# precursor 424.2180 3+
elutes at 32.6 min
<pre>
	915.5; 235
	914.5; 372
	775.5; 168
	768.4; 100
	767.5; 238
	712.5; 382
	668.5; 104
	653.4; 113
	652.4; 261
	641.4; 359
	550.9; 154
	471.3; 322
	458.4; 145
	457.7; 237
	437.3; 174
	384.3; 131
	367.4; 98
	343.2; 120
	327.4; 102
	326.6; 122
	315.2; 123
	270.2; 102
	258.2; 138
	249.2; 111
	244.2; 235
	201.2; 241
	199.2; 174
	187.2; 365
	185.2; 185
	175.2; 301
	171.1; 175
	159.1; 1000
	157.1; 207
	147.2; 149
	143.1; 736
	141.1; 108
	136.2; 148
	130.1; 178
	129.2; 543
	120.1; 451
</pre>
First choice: AVSVFDSKFDR
Match confidence: high, 99%
Chemical formula: C57H87N15O18
Calculated monoisotopic mass: 1269.6354 Da
Matched intensity: 43%
Cleavages seen: 7 of 10
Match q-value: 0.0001
Protein's organism: Exaiptasia diaphana
Order not shown by the fragments: A1-V2, S7-K8, F9-D10
Peak labels:
<pre>
	915.5; 235 "y7 isotope"
	914.5; 372 "y7"
	775.5; 168 "?"
	768.4; 100 "y6 isotope"
	767.5; 238 "y6"
	712.5; 382 "?"
	668.5; 104 "?"
	653.4; 113 "y5 isotope"
	652.4; 261 "y5"
	641.4; 359 "?"
	550.9; 154 "y9^2+"
	471.3; 322 "?"
	458.4; 145 "?"
	457.7; 237 "y7^2+"
	437.3; 174 "y3"
	384.3; 131 "y6^2+"
	367.4; 98 "?"
	343.2; 120 "?"
	327.4; 102 "?"
	326.6; 122 "y5^2+"
	315.2; 123 "?"
	270.2; 102 "?"
	258.2; 138 "b3"
	249.2; 111 "?"
	244.2; 235 "?"
	201.2; 241 "?"
	199.2; 174 "?"
	187.2; 365 "?"
	185.2; 185 "?"
	175.2; 301 "y1"
	171.1; 175 "b2"
	159.1; 1000 "?"
	157.1; 207 "y1-H2O"
	147.2; 149 "?"
	143.1; 736 "a2"
	141.1; 108 "?"
	136.2; 148 "?"
	130.1; 178 "?"
	129.2; 543 "?"
	120.1; 451 "Imm-F"
</pre>

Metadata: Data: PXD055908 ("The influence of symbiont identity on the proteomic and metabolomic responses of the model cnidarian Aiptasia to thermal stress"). The sample derives from Exaiptasia diaphana. Conditions of this sample: material: host tissue fraction (symbionts removed). Digest: trypsin. Fragment spectra were generated by HCD and measured on Orbitrap Fusion Lumos. Fragment tolerance: 0.5 m/z.